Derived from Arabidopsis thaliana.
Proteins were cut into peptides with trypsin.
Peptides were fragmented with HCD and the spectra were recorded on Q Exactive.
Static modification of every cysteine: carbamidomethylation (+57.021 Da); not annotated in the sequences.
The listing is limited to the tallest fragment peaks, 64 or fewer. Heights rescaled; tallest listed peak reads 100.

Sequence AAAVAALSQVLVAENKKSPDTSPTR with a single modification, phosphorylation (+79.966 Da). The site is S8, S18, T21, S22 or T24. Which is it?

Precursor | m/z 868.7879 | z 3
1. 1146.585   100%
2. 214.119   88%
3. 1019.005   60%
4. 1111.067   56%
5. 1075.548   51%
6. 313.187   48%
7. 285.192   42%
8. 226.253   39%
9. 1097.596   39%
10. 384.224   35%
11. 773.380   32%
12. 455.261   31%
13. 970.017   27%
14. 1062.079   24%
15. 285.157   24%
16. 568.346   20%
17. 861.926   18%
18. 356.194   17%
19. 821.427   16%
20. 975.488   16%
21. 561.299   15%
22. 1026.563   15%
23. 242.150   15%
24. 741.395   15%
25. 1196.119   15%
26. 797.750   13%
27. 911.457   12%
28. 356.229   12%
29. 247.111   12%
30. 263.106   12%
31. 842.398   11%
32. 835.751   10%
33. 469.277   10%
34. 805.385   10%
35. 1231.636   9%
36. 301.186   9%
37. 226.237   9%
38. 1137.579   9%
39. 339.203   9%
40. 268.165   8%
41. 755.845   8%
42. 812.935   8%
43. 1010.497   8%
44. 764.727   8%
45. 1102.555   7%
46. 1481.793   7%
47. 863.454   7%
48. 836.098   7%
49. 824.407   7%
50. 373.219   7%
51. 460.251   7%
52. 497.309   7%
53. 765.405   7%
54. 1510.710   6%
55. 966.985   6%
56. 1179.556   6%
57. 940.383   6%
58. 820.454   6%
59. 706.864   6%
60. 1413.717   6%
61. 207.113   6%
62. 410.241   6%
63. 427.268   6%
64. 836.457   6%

Position of the modification: S18. Written out: AAAVAALSQVLVAENKKS(+79.97)PDTSPTR. Supporting ion data: y5 at 561.299 and y7 at 773.380. Fit: S18, not T21. Modification at S18 explains y4 at 460.251, y5 at 561.299 and y7 at 773.380; modification at S22 does not. y3 at 373.219, y5 at 561.299 and y7 at 773.380 can be matched with the modification on S18, but not with it on T24.

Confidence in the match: secure
Ion assignments: 214.119 b3 | 242.150 internal AAV | 285.192 a4 | 313.187 b4 | 356.194 y3-NH3 | 356.229 a5 | 373.219 y3 | 384.224 b5 | 427.268 a6 | 455.261 b6 | 460.251 y4 | 561.299 y5 | 568.346 b7 | 706.864 y13-H3PO4^2+ | 755.845 y13^2+ | 773.380 y7 | 797.750 y22^3+ | 805.385 y14^2+ | 812.935 y15-H3PO4^2+ | 821.427 y23^3+ | 842.398 y8-H3PO4 | 861.926 y15^2+ | 911.457 y16^2+ | 940.383 y8 | 970.017 y18-H3PO4^2+ | 975.488 y17^2+ | 1010.497 y18-NH3^2+ | 1019.005 y18^2+ | 1026.563 y19-H3PO4^2+ | 1062.079 y20-H3PO4^2+ | 1075.548 y19^2+ | 1097.596 y21-H3PO4^2+ | 1102.555 y20-NH3^2+ | 1111.067 y20^2+ | 1137.579 y21-H2O^2+ | 1146.585 y21^2+ | 1196.119 y22^2+ | 1231.636 y23^2+